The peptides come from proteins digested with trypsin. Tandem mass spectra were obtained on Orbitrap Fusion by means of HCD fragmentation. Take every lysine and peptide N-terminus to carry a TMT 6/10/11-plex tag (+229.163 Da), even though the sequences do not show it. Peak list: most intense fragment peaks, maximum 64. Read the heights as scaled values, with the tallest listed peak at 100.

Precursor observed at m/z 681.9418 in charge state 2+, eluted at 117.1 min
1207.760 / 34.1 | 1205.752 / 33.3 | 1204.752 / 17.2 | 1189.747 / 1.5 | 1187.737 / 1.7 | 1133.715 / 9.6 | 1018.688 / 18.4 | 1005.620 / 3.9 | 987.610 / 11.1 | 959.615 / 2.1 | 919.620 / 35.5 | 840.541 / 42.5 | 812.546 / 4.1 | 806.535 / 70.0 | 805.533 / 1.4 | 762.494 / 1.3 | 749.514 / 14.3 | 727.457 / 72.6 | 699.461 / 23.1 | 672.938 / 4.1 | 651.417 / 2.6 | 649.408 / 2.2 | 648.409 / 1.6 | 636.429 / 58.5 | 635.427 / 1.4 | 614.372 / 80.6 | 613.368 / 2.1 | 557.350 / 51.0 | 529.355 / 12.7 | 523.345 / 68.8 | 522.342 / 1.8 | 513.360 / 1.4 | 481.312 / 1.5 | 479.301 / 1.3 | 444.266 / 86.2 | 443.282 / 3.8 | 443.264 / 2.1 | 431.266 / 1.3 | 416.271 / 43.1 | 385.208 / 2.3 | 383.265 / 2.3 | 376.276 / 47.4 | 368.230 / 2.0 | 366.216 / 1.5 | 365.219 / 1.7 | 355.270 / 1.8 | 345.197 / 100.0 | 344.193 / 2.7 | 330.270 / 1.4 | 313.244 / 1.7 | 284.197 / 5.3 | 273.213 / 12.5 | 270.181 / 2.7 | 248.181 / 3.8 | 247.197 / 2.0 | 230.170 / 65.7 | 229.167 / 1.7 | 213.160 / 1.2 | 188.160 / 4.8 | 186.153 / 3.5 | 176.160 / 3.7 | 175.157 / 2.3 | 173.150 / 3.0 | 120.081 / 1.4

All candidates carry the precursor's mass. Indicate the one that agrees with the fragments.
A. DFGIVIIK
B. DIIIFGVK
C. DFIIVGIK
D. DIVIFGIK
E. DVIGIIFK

Option: E; peptide: DVIGIIFK.

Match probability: 99%
Marked peaks: F immonium at 120.081, VI internal at 213.160, whole tag at 230.170, VIG internal at 270.181, IGI internal at 284.197, b1 at 345.197, y1 at 376.276, VIGI internal at 383.265, a2 at 416.271, GIIF internal at 431.266, b2 at 444.266, y2 at 523.345, a3 at 529.355, b3 at 557.350, b4 at 614.372, y3 at 636.429, parent-H2O++ at 672.938, a5 at 699.461, b5 at 727.457, y4 at 749.514, y5 at 806.535, a6 at 812.546, b6 at 840.541, y6 at 919.620, a7 at 959.615, b7 at 987.610, y7 at 1018.688